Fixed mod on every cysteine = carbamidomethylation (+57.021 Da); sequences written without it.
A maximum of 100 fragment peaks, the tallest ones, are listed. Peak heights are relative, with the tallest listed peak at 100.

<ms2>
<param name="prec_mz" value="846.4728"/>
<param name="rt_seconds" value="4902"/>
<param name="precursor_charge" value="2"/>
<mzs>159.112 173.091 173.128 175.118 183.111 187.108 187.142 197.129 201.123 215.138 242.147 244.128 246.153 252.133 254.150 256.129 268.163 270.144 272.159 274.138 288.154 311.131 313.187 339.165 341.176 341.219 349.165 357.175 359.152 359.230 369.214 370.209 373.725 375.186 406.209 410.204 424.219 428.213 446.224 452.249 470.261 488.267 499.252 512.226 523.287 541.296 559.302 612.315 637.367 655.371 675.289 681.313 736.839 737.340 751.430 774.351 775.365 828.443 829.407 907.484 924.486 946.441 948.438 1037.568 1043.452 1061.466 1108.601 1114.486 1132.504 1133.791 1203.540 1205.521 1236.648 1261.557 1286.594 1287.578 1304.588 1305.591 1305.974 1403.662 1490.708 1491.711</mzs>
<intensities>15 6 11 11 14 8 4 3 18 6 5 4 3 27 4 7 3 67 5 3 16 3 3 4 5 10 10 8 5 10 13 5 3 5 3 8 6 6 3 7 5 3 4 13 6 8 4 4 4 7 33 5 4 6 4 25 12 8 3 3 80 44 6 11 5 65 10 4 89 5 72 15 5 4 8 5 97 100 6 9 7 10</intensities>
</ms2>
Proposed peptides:
#1 TLLQQALPPEAQQVR [0.90]
Mods: none
Formula: C74H126N22O23
Calculated monoisotopic mass: 1690.9366 Da
Precursor mass error: -3.3 ppm
Residues the ladder does not order: T1-L2, L3-Q4, P8-V14
Fragment annotation:
m/z 924.486: y8
m/z 1037.568: y9
m/z 175.118: y1
m/z 1108.601: y10
m/z 655.371: b6
m/z 215.138: b2
m/z 1236.648: y11
m/z 637.367: b6-H2O
m/z 187.142: a2
m/z 751.430: b7-NH3
m/z 197.129: b2-H2O

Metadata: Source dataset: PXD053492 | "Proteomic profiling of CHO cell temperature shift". Derived from Cricetulus griseus. Digestion was done with trypsin. Run on Orbitrap Eclipse, fragmented with HCD.